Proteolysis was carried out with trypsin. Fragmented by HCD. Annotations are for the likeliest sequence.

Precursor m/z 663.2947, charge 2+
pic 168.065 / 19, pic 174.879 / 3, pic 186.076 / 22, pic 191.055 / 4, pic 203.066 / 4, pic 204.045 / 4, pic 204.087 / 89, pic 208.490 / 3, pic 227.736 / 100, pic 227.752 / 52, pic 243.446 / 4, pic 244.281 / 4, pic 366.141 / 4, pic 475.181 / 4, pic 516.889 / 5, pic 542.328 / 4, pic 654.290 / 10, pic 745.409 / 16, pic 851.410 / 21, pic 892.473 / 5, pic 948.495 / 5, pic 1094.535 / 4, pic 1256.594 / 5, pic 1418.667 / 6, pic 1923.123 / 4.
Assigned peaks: y9 at 851.410, b2 +SD at 203.066, b5 +GNT at 475.181, p-18^2 at 654.290
Ranked matches:
  SDGNTPSASTSSSK (confidence 60%)
Precursor neutral mass: 1324.575 Da